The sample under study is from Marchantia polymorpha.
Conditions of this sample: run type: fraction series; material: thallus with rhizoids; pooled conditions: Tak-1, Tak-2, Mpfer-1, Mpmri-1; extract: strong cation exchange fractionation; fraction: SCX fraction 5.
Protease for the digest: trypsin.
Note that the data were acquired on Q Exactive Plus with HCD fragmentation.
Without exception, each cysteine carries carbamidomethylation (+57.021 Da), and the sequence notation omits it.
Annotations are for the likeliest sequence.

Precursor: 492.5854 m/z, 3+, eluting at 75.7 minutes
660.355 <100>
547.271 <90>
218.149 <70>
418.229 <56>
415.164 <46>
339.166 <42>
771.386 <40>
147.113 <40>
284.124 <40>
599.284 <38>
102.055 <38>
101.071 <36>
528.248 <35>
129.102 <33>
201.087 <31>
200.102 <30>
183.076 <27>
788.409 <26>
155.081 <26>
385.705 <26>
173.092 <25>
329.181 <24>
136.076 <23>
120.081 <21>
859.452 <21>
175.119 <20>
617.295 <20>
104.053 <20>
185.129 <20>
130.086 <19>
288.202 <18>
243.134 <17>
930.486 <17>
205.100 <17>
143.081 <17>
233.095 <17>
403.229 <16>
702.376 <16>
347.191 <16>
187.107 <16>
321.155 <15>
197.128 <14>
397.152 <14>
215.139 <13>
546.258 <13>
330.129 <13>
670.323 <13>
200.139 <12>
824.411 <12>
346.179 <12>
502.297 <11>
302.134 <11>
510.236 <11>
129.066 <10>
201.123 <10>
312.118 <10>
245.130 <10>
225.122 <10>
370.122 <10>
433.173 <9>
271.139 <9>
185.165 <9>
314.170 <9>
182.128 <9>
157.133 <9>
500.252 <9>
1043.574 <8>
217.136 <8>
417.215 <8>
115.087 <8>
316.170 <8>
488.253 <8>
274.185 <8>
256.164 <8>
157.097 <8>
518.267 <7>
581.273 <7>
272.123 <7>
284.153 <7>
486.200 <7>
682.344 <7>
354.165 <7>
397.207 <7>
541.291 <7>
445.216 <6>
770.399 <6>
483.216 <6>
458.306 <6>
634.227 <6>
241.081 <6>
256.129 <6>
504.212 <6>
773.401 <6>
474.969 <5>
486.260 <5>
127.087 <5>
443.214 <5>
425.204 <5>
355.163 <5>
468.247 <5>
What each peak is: 147.113: y1 +K; 218.149: y2 +A; 347.191: y3 +E; 418.229: y4 +A; 547.271: y5 +E; 660.355: y6 +L; 788.409: y7 +Q; 859.452: y8 +A; 930.486: y9 +A; 1043.574: y10 +L; 201.087: b2 +EA; 302.134: b3 +T; 433.173: b4 +M; 546.258: b5 +L; 617.295: b6 +A; 129.102: y1-H2O; 130.086: y1-NH3; 200.139: y2-H2O; 201.123: y2-NH3; 329.181: y3-H2O; 770.399: y7-H2O; 771.386: y7-NH3; 385.705: y7-H2O^2; 183.076: b2-H2O; 284.124: b3-H2O; 415.164: b4-H2O; 528.248: b5-H2O; 599.284: b6-H2O; 670.323: b7-H2O; 102.055: a1; 173.092: a2; 518.267: a5; 115.087: int. AA-CO; 143.081: int. AA; 157.133: int. LA-CO; 185.129: int. LA; 200.102: int. AQ; 205.100: int. TM-CO; 215.139: int. LE-CO; 217.136: int. ML-CO; 225.122: int. LE-H2O; 233.095: int. TM; 243.134: int. LE; 245.130: int. ML; 256.164: int. LAA; 271.139: int. AAQ; 272.123: int. AEA; 312.118: int. EAE-H2O; 314.170: int. LEA; 316.170: int. MLA; 330.129: int. EAE; 346.179: int. TML; 417.215: int. ATML; 443.214: int. LEAE; 101.071: imm(Q); 104.053: imm(M)
Match: EATMLAAQLEAEAK
Probability: 0.99
Mods: none; Chemical formula: C62H106N16O23S; Theoretical neutral mass: 1474.7337 Da; Mass error: +0.4 ppm; Bonds covered: 12 of 13; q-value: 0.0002; Species: Marchantia polymorpha; Measured neutral mass: 1474.734 Da; Residues whose order the peaks leave open: E1-A2